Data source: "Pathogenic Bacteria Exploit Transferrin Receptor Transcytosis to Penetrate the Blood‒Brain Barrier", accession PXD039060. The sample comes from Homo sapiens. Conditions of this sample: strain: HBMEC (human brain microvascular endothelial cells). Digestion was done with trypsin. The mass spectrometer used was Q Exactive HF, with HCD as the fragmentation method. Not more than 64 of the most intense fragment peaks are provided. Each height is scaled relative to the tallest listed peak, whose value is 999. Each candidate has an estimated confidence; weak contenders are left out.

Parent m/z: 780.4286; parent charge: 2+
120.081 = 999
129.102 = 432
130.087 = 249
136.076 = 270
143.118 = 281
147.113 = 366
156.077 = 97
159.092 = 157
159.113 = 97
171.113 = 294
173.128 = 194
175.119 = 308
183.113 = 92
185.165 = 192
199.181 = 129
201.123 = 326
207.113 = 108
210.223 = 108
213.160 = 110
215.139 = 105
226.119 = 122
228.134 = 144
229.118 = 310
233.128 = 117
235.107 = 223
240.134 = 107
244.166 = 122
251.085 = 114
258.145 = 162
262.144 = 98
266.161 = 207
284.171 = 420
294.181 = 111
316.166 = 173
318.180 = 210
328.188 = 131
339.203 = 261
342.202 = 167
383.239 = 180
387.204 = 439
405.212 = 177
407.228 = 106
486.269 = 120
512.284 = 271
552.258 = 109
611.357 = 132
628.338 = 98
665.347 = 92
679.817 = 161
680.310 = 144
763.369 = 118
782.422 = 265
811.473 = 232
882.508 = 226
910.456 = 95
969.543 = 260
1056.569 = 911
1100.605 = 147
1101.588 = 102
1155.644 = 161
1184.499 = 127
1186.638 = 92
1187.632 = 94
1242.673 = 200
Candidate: GIFSVSSASLVEVHK
P(correct): 0.99
Mods: none
Molecular formula: C70H114N18O22
Calculated mass: 1558.8355 Da
Precursor error: +4.6 ppm
Termini: one end was not made by the enzyme
Residues whose order the peaks leave open: G1-I2, S9-L10
Annotated peaks:
mz,ion
120.08,immonium F
129.10,y1-H2O
130.09,y1-NH3
143.12,a2
147.11,y1
171.11,b2
173.13,SL-CO internal
183.11,SL-H2O internal
185.17,LV-CO internal
201.12,SL internal
207.11,FS-CO internal
213.16,LV internal
229.12,VE internal
235.11,FS internal
266.16,y2-H2O
284.17,y2
318.18,b3
328.19,VEV internal
342.20,LVE internal
383.24,y3
387.20,b4-H2O
405.21,b4
486.27,b5-H2O
512.28,y4
611.36,y5
811.47,y7
882.51,y8
969.54,y9
1056.57,y10
1155.64,y11
1242.67,y12